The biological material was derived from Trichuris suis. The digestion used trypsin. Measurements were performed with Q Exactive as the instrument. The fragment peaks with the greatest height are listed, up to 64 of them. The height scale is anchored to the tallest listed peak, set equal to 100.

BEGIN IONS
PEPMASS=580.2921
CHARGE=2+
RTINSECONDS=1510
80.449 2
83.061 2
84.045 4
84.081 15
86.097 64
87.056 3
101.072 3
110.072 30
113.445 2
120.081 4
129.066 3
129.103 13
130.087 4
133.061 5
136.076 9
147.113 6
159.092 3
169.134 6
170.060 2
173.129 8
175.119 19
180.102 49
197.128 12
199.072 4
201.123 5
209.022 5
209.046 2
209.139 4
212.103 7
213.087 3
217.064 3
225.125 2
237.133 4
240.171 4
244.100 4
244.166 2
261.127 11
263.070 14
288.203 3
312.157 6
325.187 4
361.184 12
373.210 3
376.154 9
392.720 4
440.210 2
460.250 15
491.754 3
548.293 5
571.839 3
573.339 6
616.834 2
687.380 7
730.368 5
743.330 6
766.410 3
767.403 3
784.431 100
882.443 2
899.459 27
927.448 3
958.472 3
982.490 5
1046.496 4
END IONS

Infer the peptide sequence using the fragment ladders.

The precursor has m/z 580.2921 and charge 2+, which gives a neutral mass of 1158.570 Da.

Starting from water plus a proton (19.018), the y series reads from the C-terminus:
y1 175.119: +156.101 = R
y? 361.184: +186.065 = a gap (could be W, or A + D, or E + G, in either order)
y? 460.250: +99.066 = V
y? 573.339: +113.089 = L/I
y? 687.380: +114.041 = N
y? 784.431: +97.051 = P
y? 899.459: +115.028 = D
y? 1046.496: +147.037 = M(+15.99)
The whole peptide (MH+) lies 113.08 above the last y ion, matching L/I

b ladder (N-terminus first), start = proton (1.007):
b2 261.127: +260.120 = a gap (could be L/I + M(+15.99), or P + Y, in either order)
b3 376.154: +115.027 = D

These singly charged ions give only part of the sequence: LM[+15.9949]DPNLV[gap 186.065]R. Any L could be I.

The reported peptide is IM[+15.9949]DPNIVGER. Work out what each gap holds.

- GE: calculated 186.064, observed 186.065
Total: 1158.570 Da calculated, 1158.570 Da from the precursor.

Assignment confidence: 99%
Ions assigned:
84.045: E-H2O immonium
86.097: L/I immonium
87.056: N immonium
175.119: y1
197.128: b2-CH4SO
212.103: int PN
213.087: int DP
261.127: b2
263.070: int M[+15.9949]D
312.157: b3-CH4SO
325.187: int PNI
361.184: y3
376.154: b3
392.720: y7++
460.250: y4
548.293: p-CH4SO++
573.339: y5
687.380: y6
767.403: y7-NH3
784.431: y7
899.459: y8
1046.496: y9